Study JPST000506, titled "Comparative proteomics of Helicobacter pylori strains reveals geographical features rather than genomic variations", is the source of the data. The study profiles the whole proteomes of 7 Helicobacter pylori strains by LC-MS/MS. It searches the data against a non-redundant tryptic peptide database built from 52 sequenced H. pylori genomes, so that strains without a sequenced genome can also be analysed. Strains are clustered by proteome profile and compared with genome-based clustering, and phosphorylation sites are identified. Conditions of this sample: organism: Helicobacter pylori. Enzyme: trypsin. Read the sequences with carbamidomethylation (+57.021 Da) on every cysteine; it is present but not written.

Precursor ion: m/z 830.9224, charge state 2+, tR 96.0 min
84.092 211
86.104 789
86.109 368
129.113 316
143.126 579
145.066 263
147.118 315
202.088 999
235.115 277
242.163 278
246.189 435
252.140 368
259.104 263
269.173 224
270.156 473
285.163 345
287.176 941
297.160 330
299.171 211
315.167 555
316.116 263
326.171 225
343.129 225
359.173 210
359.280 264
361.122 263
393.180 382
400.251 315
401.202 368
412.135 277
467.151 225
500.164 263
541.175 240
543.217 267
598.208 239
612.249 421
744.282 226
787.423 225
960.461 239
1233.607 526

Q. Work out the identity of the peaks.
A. 147.118: y1, 246.189: y2, 359.280: y3, 1233.607: y12, 787.423: y16++, 145.066: b2, 202.088: b3, 315.167: b4, 297.160: b4-H2O, 287.176: a4

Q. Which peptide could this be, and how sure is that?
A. SGGILGGMSNGEEIIVK [99%]

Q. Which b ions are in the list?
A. b2, b3 and b4.

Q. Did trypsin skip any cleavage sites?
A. Count: 0.

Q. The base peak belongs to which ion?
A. That's b3 at m/z 202.088, in other words the first 3 residues (SGG), charge 1+.